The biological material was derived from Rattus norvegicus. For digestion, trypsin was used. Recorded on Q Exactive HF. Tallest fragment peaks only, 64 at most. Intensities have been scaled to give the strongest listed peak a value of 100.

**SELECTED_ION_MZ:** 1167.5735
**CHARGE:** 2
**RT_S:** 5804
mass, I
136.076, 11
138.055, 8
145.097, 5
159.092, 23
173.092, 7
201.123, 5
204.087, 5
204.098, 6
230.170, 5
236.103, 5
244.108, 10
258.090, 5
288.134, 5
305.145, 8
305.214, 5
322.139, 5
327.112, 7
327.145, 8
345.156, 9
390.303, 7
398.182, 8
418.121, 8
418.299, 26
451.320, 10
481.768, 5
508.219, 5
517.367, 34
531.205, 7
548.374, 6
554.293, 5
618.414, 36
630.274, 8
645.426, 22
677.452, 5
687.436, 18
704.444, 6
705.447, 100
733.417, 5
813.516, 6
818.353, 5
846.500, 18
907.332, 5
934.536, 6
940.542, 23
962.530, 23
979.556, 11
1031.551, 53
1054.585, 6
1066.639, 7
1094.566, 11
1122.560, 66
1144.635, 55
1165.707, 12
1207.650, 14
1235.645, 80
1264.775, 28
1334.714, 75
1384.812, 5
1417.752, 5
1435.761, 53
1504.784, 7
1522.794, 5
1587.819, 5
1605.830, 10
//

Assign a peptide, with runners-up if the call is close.
1) [TMTpro]-LVTSPC[Carbamidomethyl]C[Carbamidomethyl]IVTSTYGWTAN	0.99

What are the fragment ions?
- 705.447: b4
- 1235.645: b8
- 1334.714: b9
- 1122.560: b7
- 1435.761: b10
- 618.414: b3
- 517.367: b2
- 418.299: b1
- 962.530: b6
- 159.092: immonium W
- 687.436: b4-H2O
- 1207.650: a8
- 136.076: immonium Y
- 1094.566: a7
- 1605.830: b12-H2O
- 244.108: int(GW)
- 345.156: int(GWT)
- 630.274: int(PC[Carbamidomethyl]C[Carbamidomethyl]IV)
- 418.121: int(PC[Carbamidomethyl]C[Carbamidomethyl])
- 327.145: int(GWT-H2O)
- 305.145: y3
- 531.205: int(PC[Carbamidomethyl]C[Carbamidomethyl]I)
- 390.303: a1
- 1504.784: b11-H2O
- 173.092: int(TA)
- 204.098: y2
- 934.536: a6
- 305.214: cleaved tag
- 288.134: int(WT)
- 677.452: a4
- 1522.794: b11
- 1417.752: b10-H2O
- 322.139: int(TYG)
- 201.123: int(VT)
- 258.090: int(PC[Carbamidomethyl])
- 145.097: int(TA-CO)
- 508.219: int(TYGW)

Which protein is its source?
Heat shock protein HSP 90-alpha (Hsp90aa1, P82995), residues 593 to 610 (shared; other genes: 1).